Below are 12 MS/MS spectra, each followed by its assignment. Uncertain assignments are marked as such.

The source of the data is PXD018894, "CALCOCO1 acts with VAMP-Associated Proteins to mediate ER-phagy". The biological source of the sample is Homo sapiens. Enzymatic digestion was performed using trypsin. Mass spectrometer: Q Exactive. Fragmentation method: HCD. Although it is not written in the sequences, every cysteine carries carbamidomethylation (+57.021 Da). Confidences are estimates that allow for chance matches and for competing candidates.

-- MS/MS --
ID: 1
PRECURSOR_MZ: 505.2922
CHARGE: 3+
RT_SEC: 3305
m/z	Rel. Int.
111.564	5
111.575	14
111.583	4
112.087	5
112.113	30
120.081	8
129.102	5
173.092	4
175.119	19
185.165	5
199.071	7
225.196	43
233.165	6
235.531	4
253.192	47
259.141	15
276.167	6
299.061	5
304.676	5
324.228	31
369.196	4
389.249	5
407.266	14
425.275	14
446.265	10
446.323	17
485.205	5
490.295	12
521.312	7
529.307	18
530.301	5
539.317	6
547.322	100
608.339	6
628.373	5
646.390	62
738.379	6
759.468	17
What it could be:
1. [Delta:H(2)C(2)]-ILATNSELVGTLTR - 0.90
Mass error: +2.4 ppm
Intensity explained: 82%
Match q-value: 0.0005
Precursor neutral mass: 1512.855 Da
Fragment ions: 175.119 (y_1), 276.167 (y_2), 389.249 (y_3), 490.295 (y_4), 547.322 (y_5), 646.390 (y_6), 759.468 (y_7), 253.192 (b_2), 324.228 (b_3), 425.275 (b_4), 539.317 (b_5), 259.141 (y_2-NH3), 529.307 (y_5-H2O), 530.301 (y_5-NH3), 628.373 (y_6-H2O), 407.266 (b_4-H2O), 521.312 (b_5-H2O), 608.339 (b_6-H2O), 738.379 (b_7-NH3), 112.113 (a_1), 225.196 (a_2), 173.092 (AT internal), 112.087 (R-NH3 immonium)

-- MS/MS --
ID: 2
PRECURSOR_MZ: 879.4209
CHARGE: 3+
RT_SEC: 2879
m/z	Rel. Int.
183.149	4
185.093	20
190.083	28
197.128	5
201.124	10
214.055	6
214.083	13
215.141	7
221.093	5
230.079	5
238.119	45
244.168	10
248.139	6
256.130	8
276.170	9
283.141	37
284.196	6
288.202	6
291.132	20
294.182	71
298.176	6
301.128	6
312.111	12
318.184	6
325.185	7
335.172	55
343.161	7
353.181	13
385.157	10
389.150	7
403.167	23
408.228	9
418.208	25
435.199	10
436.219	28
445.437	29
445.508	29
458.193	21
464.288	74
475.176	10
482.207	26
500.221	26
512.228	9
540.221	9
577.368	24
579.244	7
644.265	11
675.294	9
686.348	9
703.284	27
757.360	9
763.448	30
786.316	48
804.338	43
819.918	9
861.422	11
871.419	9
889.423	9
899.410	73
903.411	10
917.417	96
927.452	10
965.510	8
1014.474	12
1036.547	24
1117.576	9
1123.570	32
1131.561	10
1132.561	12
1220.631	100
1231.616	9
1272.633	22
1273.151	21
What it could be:
1. VE[Methyl]CHYTLPPGTM[Oxidation]PSASDWIGIFK - 0.75
2. VE[Methyl]CHYTLPP[Oxidation]GTMPSASDWIGIFK - 0.15
The doubt is over which residue is modified.
Precursor neutral mass: 2635.241 Da
Fragment ions (first sequence): 294.182 (y_2), 464.288 (y_4), 577.368 (y_5), 763.448 (y_6), 965.510 (y_8), 1036.547 (y_9), 1123.570 (y_10), 1220.631 (y_11), 403.167 (b_3), 540.221 (b_4), 703.284 (b_5), 804.338 (b_6), 917.417 (b_7), 1014.474 (b_8), 276.170 (y_2-H2O), 385.157 (b_3-H2O), 786.316 (b_6-H2O), 899.410 (b_7-H2O), 215.141 (a_2), 512.228 (a_4), 675.294 (a_5), 889.423 (a_7), 185.093 (PS internal), 238.119 (PGT-H2O internal), 256.130 (PGT internal), 284.196 (IGI internal), 301.128 (HY internal), 318.184 (GIF internal), 343.161 (PSAS internal), 353.181 (PPGT internal), 500.221 (PPGTM[Oxidation] internal), 644.265 (PSASDW internal)

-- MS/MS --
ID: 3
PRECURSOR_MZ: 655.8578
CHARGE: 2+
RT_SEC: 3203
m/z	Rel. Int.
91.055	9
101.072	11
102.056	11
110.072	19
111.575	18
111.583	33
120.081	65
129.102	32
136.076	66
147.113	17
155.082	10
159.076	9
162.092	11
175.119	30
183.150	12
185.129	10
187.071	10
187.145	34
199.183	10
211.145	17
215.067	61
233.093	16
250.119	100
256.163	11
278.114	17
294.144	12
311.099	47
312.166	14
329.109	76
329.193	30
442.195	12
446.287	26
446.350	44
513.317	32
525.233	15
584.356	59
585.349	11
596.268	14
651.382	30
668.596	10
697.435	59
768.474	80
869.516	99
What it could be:
1. [Formyl]-DANLTALAAIGPR - 0.80
Precursor neutral mass: 1309.701 Da
Fragment ions: 175.119 (y_1), 329.193 (y_3), 513.317 (y_5), 584.356 (y_6), 697.435 (y_7), 768.474 (y_8), 869.516 (y_9), 215.067 (b_2), 329.109 (b_3), 442.195 (b_4), 312.166 (y_3-NH3), 311.099 (b_3-H2O), 525.233 (b_5-H2O), 596.268 (b_6-H2O), 187.071 (a_2), 155.082 (GP internal), 185.129 (AL internal)

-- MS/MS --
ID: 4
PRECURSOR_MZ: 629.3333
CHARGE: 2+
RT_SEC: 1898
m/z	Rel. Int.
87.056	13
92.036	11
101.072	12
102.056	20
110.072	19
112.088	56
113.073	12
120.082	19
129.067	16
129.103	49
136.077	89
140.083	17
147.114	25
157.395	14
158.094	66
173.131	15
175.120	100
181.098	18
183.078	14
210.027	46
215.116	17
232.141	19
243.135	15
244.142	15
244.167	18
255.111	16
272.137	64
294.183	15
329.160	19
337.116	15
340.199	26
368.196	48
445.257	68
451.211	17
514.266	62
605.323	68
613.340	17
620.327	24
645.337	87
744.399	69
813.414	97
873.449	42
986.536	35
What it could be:
1. [Formyl]-SRLEVAEVNGR - 0.85
Mass error: +3.8 ppm
Intensity explained: 65%
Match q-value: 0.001
Precursor neutral mass: 1256.652 Da
Fragment ions: 175.120 (y_1), 232.141 (y_2), 445.257 (y_4), 645.337 (y_6), 744.399 (y_7), 873.449 (y_8), 986.536 (y_9), 272.137 (b_2), 514.266 (b_4), 613.340 (b_5), 813.414 (b_7), 158.094 (y_1-NH3), 215.116 (y_2-NH3), 329.160 (y_3-NH3), 255.111 (b_2-NH3), 368.196 (b_3-NH3), 244.142 (a_2), 620.327 (parent-H2O 2+), 243.135 (LE internal), 87.056 (N immonium), 102.056 (E immonium), 112.088 (R-NH3 immonium)

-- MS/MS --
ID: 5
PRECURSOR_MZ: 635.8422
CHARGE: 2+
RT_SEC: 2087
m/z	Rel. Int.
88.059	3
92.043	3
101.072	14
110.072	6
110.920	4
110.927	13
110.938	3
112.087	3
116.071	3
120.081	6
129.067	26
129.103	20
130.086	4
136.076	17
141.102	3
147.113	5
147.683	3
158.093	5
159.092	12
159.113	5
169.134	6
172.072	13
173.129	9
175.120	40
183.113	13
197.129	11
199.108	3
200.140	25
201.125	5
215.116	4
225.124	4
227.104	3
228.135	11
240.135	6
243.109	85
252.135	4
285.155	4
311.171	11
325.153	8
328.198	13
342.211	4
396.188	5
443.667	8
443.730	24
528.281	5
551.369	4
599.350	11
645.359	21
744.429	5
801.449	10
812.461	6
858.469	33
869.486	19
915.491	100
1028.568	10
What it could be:
1. AGNLGGGVVT[Formyl]IER - 0.85
Mass error: +1.7 ppm
Intensity explained: 60%
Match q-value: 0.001
Precursor neutral mass: 1269.670 Da
Fragment ions: 175.120 (y_1), 645.359 (y_5), 744.429 (y_6), 801.449 (y_7), 858.469 (y_8), 915.491 (y_9), 1028.568 (y_10), 129.067 (b_2), 243.109 (b_3), 158.093 (y_1-NH3), 528.281 (y_4-H2O), 396.188 (b_5-NH3), 101.072 (a_2), 215.116 (a_3), 172.072 (GN internal), 200.140 (NL-CO internal), 228.135 (NL internal), 285.155 (GNL internal), 112.087 (R-NH3 immonium)

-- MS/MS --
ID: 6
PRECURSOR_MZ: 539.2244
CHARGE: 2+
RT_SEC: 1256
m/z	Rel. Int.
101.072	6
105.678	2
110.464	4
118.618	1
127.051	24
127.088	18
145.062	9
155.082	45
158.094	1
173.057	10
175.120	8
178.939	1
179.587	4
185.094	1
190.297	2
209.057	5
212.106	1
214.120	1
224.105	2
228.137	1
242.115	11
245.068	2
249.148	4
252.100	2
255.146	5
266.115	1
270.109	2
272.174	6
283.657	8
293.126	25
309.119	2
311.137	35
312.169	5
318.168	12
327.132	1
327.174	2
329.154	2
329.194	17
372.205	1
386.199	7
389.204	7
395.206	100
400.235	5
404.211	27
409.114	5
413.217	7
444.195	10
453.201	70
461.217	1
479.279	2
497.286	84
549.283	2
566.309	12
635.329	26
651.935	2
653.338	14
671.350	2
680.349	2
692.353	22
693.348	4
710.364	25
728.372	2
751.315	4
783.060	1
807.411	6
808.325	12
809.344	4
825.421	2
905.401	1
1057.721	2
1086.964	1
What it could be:
1. GDPGSS[Phospho]PAGPR - 0.98
Mass error: +5.0 ppm
Intensity explained: 57%
Precursor neutral mass: 1076.434 Da
Fragment ions: 175.120 (y_1), 272.174 (y_2), 329.194 (y_3), 400.235 (y_4), 497.286 (y_5), 249.148 (y_5 2+), 751.315 (y_7), 808.325 (y_8), 905.401 (y_9), 453.201 (y_9 2+), 173.057 (b_2), 270.109 (b_3), 327.132 (b_4), 158.094 (y_1-NH3), 255.146 (y_2-NH3), 312.169 (y_3-NH3), 566.309 (y_6-H3PO4), 283.657 (y_6-H3PO4 2+), 653.338 (y_7-H3PO4), 327.174 (y_7-H3PO4 2+), 710.364 (y_8-H3PO4), 807.411 (y_9-H3PO4), 404.211 (y_9-H3PO4 2+), 444.195 (y_9-H2O 2+), 252.100 (b_3-H2O), 309.119 (b_4-H2O), 145.062 (a_2), 242.115 (a_3), 127.088 (PG-CO internal), 155.082 (PG internal), 409.114 (PGSS[Phospho] internal)

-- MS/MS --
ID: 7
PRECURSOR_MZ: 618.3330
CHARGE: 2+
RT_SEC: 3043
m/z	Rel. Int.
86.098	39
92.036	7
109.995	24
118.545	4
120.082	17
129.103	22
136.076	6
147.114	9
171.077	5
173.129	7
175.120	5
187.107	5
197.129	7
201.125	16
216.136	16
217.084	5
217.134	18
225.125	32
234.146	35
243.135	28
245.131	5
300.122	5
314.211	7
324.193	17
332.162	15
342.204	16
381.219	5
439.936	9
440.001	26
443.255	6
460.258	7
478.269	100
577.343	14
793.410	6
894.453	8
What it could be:
1. [Formyl]-ITVTSEVPFSK - 0.85
2. IT[Formyl]VTSEVPFSK - 0.05
The doubt is over which residue is modified.
Mass error: +5.6 ppm
Intensity explained: 83%
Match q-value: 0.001
Precursor neutral mass: 1234.651 Da
Fragment ions (first sequence): 147.114 (y_1), 234.146 (y_2), 381.219 (y_3), 478.269 (y_4), 577.343 (y_5), 793.410 (y_7), 894.453 (y_8), 243.135 (b_2), 342.204 (b_3), 443.255 (b_4), 129.103 (y_1-H2O), 216.136 (y_2-H2O), 460.258 (y_4-H2O), 225.125 (b_2-H2O), 324.193 (b_3-H2O), 314.211 (a_3), 173.129 (TV-CO internal), 197.129 (VP internal), 201.125 (TV internal), 217.084 (SE internal), 217.134 (PF-CO internal), 245.131 (PF internal), 332.162 (PFS internal), 86.098 (L/I immonium), 120.082 (F immonium)

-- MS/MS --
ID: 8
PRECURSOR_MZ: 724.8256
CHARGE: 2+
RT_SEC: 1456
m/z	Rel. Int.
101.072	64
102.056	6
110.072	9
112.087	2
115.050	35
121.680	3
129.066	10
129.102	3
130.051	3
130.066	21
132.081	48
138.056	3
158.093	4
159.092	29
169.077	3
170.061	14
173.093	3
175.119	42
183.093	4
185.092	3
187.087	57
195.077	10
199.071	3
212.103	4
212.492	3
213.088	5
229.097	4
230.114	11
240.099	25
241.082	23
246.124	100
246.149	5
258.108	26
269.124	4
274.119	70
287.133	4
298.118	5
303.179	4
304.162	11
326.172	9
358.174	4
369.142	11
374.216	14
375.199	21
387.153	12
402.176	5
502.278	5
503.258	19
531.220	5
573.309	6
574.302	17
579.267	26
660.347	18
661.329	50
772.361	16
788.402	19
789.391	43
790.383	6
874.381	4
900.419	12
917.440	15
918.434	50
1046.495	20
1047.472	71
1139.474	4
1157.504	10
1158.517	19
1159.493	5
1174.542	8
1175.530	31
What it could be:
1. SWQEEQSAQAQ[Deamidated]R - 0.95
Mass error: +2.7 ppm
Intensity explained: 62%
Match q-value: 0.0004
Precursor neutral mass: 1447.637 Da
Fragment ions: 175.119 (y_1), 304.162 (y_2), 375.199 (y_3), 503.258 (y_4), 661.329 (y_6), 789.391 (y_7), 918.434 (y_8), 1047.472 (y_9), 1175.530 (y_10), 274.119 (b_2), 402.176 (b_3), 531.220 (b_4), 158.093 (y_1-NH3), 287.133 (y_2-NH3), 358.174 (y_3-NH3), 772.361 (y_7-NH3), 900.419 (y_8-H2O), 579.267 (y_10-H2O 2+), 246.124 (a_2), 230.114 (QE-CO internal), 240.099 (QE-H2O internal), 258.108 (QE internal), 369.142 (QEE-H2O internal), 387.153 (QEE internal), 101.072 (Q immonium), 102.056 (E immonium), 112.087 (R-NH3 immonium), 159.092 (W immonium)

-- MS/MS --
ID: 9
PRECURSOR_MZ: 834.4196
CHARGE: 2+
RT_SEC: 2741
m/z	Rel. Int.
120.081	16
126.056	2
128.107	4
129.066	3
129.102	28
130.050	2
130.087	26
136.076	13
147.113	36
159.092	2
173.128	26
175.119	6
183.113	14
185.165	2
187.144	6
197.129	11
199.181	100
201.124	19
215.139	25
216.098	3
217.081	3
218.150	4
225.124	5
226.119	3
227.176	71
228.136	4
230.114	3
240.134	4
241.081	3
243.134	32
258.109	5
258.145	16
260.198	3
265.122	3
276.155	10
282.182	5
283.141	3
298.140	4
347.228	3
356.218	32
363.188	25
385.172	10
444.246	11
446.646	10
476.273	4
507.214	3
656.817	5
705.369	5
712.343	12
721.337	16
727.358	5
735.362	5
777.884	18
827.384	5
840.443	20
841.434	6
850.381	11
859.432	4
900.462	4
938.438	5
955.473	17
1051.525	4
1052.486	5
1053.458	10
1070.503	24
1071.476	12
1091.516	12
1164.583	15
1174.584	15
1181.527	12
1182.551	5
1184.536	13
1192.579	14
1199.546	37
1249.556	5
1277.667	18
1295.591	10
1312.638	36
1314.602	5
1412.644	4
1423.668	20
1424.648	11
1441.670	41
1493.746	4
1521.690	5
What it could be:
1. ILELEDDIQTISEK with a sodium ion in place of a proton (+21.982 Da); the site is not settled - 0.90
Precursor neutral mass: 1666.825 Da
Fragment ions: 147.113 (y_1), 276.155 (y_2), 363.188 (y_3), 476.273 (y_4), 705.369 (y_6), 955.473 (y_8), 1070.503 (y_9), 1199.546 (y_10), 1312.638 (y_11), 656.817 (y_11 2+), 1441.670 (y_12), 721.337 (y_12 2+), 777.884 (y_13 2+), 227.176 (b_2), 356.218 (b_3), 850.381 (b_7), 1091.516 (b_9), 1192.579 (b_10), 129.102 (y_1-H2O), 130.087 (y_1-NH3), 258.145 (y_2-H2O), 938.438 (y_8-NH3), 1052.486 (y_9-H2O), 1053.458 (y_9-NH3), 1181.527 (y_10-H2O), 1295.591 (y_11-NH3), 1423.668 (y_12-H2O), 1424.648 (y_12-NH3), 712.343 (y_12-H2O 2+), 199.181 (a_2), 1164.583 (a_10), 173.128 (IS-CO internal), 183.113 (IS-H2O internal), 187.144 (TI-CO internal), 197.129 (TI-H2O internal), 201.124 (IS internal), 215.139 (TI internal), 217.081 (SE internal), 225.124 (LE-H2O internal), 230.114 (QT internal), 243.134 (LE internal)

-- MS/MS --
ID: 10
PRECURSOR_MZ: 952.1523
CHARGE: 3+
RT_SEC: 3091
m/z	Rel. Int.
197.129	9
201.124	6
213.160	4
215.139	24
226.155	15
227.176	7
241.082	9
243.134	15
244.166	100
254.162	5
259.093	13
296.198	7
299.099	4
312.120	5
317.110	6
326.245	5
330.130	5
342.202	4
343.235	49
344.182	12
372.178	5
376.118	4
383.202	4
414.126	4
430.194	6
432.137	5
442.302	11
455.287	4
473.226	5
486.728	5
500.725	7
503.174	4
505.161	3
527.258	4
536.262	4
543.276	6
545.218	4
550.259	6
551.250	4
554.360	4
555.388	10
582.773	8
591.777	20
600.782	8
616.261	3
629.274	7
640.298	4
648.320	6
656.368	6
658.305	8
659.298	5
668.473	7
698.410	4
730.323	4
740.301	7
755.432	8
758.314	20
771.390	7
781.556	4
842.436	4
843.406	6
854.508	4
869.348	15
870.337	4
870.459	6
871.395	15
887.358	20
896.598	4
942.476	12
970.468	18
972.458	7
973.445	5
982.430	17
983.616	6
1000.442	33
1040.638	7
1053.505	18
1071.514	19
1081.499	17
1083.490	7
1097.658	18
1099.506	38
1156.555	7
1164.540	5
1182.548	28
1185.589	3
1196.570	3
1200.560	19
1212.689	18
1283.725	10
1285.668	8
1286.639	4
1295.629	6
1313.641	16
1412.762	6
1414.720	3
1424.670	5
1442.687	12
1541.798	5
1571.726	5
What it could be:
1. EPRP[Oxidation]M[Oxidation]DELVTLEEADGGSDILLVVPK - 0.60
2. EP[Oxidation]RPM[Oxidation]DELVTLEEADGGSDILLVVPK - 0.10
The doubt is over which residue is modified.
Precursor neutral mass: 2853.435 Da
Fragment ions (first sequence): 244.166 (y_2), 343.235 (y_3), 442.302 (y_4), 555.388 (y_5), 668.473 (y_6), 781.556 (y_7), 983.616 (y_9), 1040.638 (y_10), 1097.658 (y_11), 1212.689 (y_12), 1283.725 (y_13), 1412.762 (y_14), 1541.798 (y_15), 383.202 (b_3), 758.314 (b_6), 887.358 (b_7), 1000.442 (b_8), 500.725 (b_8 2+), 1099.506 (b_9), 550.259 (b_9 2+), 1200.560 (b_10), 600.782 (b_10 2+), 1313.641 (b_11), 1442.687 (b_12), 1571.726 (b_13), 226.155 (y_2-H2O), 740.301 (b_6-H2O), 869.348 (b_7-H2O), 870.337 (b_7-NH3), 982.430 (b_8-H2O), 1081.499 (b_9-H2O), 1182.548 (b_10-H2O), 591.777 (b_10-H2O 2+), 1295.629 (b_11-H2O), 648.320 (b_11-H2O 2+), 1424.670 (b_12-H2O), 730.323 (a_6), 1071.514 (a_9), 197.129 (VP internal), 201.124 (VT internal), 213.160 (LV internal), 215.139 (TL internal), 227.176 (IL internal), 241.082 (EE-H2O internal), 243.134 (EL internal), 254.162 (PR internal), 259.093 (EE internal), 296.198 (VVP internal), 312.120 (EEA-H2O internal), 317.110 (DGGS internal), 326.245 (LLV internal), 330.130 (EEA internal), 342.202 (ELV internal), 344.182 (TLE internal), 372.178 (LEE internal), 376.118 (P[Oxidation]M[Oxidation]D internal), 455.287 (DILL internal), 473.226 (TLEE internal), 505.161 (P[Oxidation]M[Oxidation]DE internal), 629.274 (PRP[Oxidation]M[Oxidation]D internal)

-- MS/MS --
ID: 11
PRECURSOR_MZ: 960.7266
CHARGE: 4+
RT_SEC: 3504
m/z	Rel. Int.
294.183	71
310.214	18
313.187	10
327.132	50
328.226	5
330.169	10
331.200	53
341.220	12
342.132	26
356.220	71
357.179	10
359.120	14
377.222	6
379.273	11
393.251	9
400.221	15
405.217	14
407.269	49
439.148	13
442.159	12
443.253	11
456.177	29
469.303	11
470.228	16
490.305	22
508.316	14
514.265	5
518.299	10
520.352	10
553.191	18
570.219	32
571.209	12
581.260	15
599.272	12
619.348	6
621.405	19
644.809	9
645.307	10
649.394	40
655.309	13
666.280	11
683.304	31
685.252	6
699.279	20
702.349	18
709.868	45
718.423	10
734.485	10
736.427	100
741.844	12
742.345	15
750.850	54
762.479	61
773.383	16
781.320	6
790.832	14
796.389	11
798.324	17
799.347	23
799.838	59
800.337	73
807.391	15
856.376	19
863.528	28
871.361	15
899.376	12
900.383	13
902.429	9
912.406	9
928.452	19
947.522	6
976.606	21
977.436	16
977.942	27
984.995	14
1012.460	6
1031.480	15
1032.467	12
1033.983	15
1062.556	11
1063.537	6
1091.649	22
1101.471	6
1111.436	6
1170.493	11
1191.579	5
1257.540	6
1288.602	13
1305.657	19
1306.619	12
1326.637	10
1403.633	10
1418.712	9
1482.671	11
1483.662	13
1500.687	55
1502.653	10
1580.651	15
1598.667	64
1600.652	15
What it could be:
1. LLEPPVLTLDPNDENLILEIPDEKEEATSNS[Phospho]PSK - 0.95
Mass error: +3.1 ppm
Intensity explained: 69%
Precursor neutral mass: 3838.877 Da
Fragment ions: 331.200 (y_3), 699.279 (y_6), 871.361 (y_8), 1257.540 (y_11), 1598.667 (y_14), 799.838 (y_14 2+), 856.376 (y_15 2+), 977.436 (y_17 2+), 1033.983 (y_18 2+), 356.220 (b_3), 649.394 (b_6), 762.479 (b_7), 863.528 (b_8), 976.606 (b_9), 1091.649 (b_10), 313.187 (y_3-H2O), 400.221 (y_4-H3PO4), 514.265 (y_5-H3PO4), 702.349 (y_7-H3PO4), 773.383 (y_8-H3PO4), 902.429 (y_9-H3PO4), 1031.480 (y_10-H3PO4), 1111.436 (y_10-H2O), 1288.602 (y_12-H3PO4), 644.809 (y_12-H3PO4 2+), 1403.633 (y_13-H3PO4), 1500.687 (y_14-H3PO4), 1580.651 (y_14-H2O), 750.850 (y_14-H3PO4 2+), 790.832 (y_14-H2O 2+), 807.391 (y_15-H3PO4 2+), 928.452 (y_17-H3PO4 2+), 984.995 (y_18-H3PO4 2+), 328.226 (a_3), 734.485 (a_7), 294.183 (PPV internal), 310.214 (PVL internal), 327.132 (DPN internal), 330.169 (TLD internal), 341.220 (NLI internal), 342.132 (PDE internal), 357.179 (ENL internal), 359.120 (NDE internal), 407.269 (PPVL internal), 442.159 (DPND internal), 443.253 (LTLD internal), 456.177 (PNDE internal), 469.303 (LILE internal), 470.228 (PDEK internal), 508.316 (PPVLT internal), 570.219 (PNDEN internal), 599.272 (PDEKE internal), 683.304 (PNDENL internal), 645.307 (y_12-H3PO4 2+ isotope), 800.337 (y_14 2+ isotope), 977.942 (y_17 2+ isotope)

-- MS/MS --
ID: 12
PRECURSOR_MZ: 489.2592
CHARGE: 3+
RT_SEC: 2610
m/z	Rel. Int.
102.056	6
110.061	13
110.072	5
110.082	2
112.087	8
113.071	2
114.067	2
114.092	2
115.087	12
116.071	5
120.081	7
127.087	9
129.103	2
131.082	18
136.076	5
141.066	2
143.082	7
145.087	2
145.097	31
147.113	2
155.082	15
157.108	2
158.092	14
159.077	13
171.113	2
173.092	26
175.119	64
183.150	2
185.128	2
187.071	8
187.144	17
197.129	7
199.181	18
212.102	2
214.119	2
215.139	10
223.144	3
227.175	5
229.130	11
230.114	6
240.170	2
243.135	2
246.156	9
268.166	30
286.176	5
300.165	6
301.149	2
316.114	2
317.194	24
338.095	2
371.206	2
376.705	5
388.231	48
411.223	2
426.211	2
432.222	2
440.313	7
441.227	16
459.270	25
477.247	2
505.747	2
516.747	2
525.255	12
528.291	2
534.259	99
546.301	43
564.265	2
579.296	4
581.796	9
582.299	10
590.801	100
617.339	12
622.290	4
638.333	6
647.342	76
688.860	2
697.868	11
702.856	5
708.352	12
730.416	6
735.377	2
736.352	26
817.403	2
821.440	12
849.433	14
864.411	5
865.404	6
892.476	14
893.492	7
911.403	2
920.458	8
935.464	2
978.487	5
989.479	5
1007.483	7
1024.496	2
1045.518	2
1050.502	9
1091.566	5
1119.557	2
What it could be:
1. ATLLGEELASAAAAR with a sodium ion in place of a proton (+21.982 Da) (unlocalised) - 0.90
Precursor neutral mass: 1464.756 Da
Fragment ions: 175.119 (y_1), 246.156 (y_2), 317.194 (y_3), 388.231 (y_4), 459.270 (y_5), 546.301 (y_6), 617.339 (y_7), 730.416 (y_8), 441.227 (y_9 2+), 505.747 (y_10 2+), 534.259 (y_11 2+), 590.801 (y_12 2+), 647.342 (y_13 2+), 697.868 (y_14 2+), 173.092 (b_2), 286.176 (b_3), 736.352 (b_7), 849.433 (b_8), 157.108 (y_1-H2O), 158.092 (y_1-NH3), 229.130 (y_2-NH3), 300.165 (y_3-NH3), 371.206 (y_4-NH3), 528.291 (y_6-H2O), 432.222 (y_9-H2O 2+), 525.255 (y_11-H2O 2+), 581.796 (y_12-H2O 2+), 638.333 (y_13-H2O 2+), 688.860 (y_14-H2O 2+), 155.082 (b_2-H2O), 268.166 (b_3-H2O), 145.097 (a_2), 708.352 (a_7), 821.440 (a_8), 115.087 (AA-CO internal), 131.082 (AS-CO internal), 141.066 (AS-H2O internal), 143.082 (AA internal), 159.077 (AS internal), 171.113 (LG internal), 185.128 (LA internal), 187.071 (GE internal), 187.144 (TL-CO internal), 197.129 (TL-H2O internal), 199.181 (LL-CO internal), 212.102 (ASA-H2O internal), 214.119 (AAA internal), 215.139 (TL internal), 227.175 (LL internal), 230.114 (ASA internal), 301.149 (ASAA internal), 338.095 (GEE[Cation:Na] internal), 102.056 (E immonium), 112.087 (R-NH3 immonium), 582.299 (y_12-H2O 2+ isotope)